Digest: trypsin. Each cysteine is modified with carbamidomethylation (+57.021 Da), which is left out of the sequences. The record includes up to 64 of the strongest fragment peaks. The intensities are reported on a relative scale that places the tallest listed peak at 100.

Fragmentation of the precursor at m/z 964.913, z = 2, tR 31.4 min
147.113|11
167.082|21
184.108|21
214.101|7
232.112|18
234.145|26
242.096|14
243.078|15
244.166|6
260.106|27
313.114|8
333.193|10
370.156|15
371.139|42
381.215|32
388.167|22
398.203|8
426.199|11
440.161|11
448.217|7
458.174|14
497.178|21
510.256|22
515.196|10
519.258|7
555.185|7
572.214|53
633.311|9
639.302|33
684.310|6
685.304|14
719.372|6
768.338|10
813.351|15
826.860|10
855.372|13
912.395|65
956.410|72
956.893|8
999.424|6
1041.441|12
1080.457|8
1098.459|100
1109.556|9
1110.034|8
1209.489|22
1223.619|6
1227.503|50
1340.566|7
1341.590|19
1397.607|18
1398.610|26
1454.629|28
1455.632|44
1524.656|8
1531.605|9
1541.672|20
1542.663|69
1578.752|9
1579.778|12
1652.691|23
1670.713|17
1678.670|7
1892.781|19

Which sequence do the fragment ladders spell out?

At charge 2+, a precursor m/z of 964.913 gives a neutral mass of 1927.811 Da.

Start at 19.018 (water plus a proton) and follow the y series from the C-terminus:
y1 147.113: +128.095 = K
y2 234.145: +87.032 = S
y3 381.215: +147.070 = F
y4 510.256: +129.041 = E
y5 639.302: +129.046 = E
y6 768.338: +129.036 = E
y7 855.372: +87.034 = S
y8 912.395: +57.023 = G
y9 1041.441: +129.046 = E
y10 1098.459: +57.018 = G
y11 1227.503: +129.044 = E
y13 1397.607: +170.104 = perhaps A + V, or G + L/I (order unknown)
y14 1454.629: +57.022 = G
y15 1541.672: +87.043 = S
What is left from the last y ion to MH+: 387.15 = an unread stretch

The b-ion series, read from the N-terminus, with a start of 1.007 (one proton):
b2 260.106: +259.099 = perhaps C(+57.02) + V, or M + Q (order unknown)
b3 388.167: +128.061 = Q

Together the steps give [259.099]QSG[170.104]EGEGSEEEFSK, with each open stretch written as its mass.

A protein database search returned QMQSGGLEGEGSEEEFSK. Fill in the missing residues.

- QM: calculated 259.099, observed 259.099
- GL: calculated 170.106, observed 170.104
Its calculated mass is 1927.811 Da, and the precursor gives 1927.811.

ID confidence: 99%
Ion assignments:
147.113 y1
234.145 y2
381.215 y3
510.256 y4
639.302 y5
768.338 y6
855.372 y7
912.395 y8
1041.441 y9
1098.459 y10
1227.503 y11
1397.607 y13
1454.629 y14
1541.672 y15
260.106 b2
388.167 b3
1080.457 y10-H2O
1209.489 y11-H2O
1652.691 y16-NH3
242.096 b2-H2O
243.078 b2-NH3
370.156 b3-H2O
371.139 b3-NH3
458.174 b4-NH3
515.196 b5-NH3
572.214 b6-NH3
684.310 b7-H2O
685.304 b7-NH3
813.351 b8-H2O
999.424 b10-H2O
232.112 a2
1398.610 y13 13C
1455.632 y14 13C